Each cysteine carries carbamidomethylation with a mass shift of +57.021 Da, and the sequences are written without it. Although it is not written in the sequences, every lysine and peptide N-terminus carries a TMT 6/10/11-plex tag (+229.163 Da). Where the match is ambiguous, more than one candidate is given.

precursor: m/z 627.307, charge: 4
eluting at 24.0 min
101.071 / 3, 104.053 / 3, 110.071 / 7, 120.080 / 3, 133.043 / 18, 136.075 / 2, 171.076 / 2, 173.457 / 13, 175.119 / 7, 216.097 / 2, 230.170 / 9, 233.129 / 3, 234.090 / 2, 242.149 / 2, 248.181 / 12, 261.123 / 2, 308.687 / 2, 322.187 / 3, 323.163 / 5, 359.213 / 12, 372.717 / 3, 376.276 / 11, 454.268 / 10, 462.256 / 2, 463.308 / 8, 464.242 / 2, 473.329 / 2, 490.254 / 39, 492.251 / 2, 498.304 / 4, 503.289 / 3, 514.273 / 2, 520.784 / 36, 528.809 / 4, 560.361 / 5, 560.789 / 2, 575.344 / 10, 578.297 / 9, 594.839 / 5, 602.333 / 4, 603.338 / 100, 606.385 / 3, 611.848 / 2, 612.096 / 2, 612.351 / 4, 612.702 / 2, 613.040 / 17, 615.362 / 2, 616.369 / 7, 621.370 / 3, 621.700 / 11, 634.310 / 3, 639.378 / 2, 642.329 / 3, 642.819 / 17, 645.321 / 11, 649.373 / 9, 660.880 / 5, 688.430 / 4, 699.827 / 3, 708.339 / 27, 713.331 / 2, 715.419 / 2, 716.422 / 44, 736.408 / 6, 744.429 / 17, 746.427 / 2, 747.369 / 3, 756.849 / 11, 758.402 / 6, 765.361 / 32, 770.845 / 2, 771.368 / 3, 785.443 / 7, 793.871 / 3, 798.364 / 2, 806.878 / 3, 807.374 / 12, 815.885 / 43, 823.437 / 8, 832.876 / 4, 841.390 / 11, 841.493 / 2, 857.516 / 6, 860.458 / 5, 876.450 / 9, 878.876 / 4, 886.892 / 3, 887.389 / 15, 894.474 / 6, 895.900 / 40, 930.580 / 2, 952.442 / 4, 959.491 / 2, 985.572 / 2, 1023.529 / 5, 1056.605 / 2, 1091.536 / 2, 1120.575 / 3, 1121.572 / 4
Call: EMLICTNMEDLREQTHTR
Estimated confidence: 99%
Chemical formula: C99[13C]4H173N30[15N]O35S3
Theoretical neutral mass: 2505.1977 Da
Bond coverage: 15 of 17
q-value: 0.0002
Source protein: Septin-10 (SEPTIN10, Q9P0V9)
Residues: 300-317
Stretches of unproven order: T15-T17
Assignments: 175.119 [y1], 514.273 [y4], 642.329 [y5], 771.368 [y6], 464.242 [y7^2], 520.784 [y8^2], 578.297 [y9^2], 642.819 [y10^2], 708.339 [y11^2], 765.361 [y12^2], 815.885 [y13^2], 895.900 [y14^2], 952.442 [y15^2], 359.213 [b1], 490.254 [b2], 603.338 [b3], 716.422 [b4], 876.450 [b5], 1091.536 [b7], 1023.529 [y8-NH3], 634.310 [y10-NH3^2], 699.827 [y11-NH3^2], 756.849 [y12-NH3^2], 806.878 [y13-H2O^2], 807.374 [y13-NH3^2], 886.892 [y14-H2O^2], 887.389 [y14-NH3^2], 959.491 [b6-H2O], 462.256 [a2], 575.344 [a3], 688.430 [a4], 216.097 [int. TN], 101.071 [immonium Q], 104.053 [immonium M], 110.071 [immonium H], 133.043 [immonium C(cam)], 230.170 [whole tag]

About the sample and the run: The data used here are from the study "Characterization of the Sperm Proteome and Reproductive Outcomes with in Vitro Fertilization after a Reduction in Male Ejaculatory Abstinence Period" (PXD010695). Material from Homo sapiens was analysed. Recorded for this sample: material: sperm from semen; clinical group: normal. Protein digestion was performed with trypsin. Fragmentation was carried out by HCD, with Orbitrap Fusion as the instrument.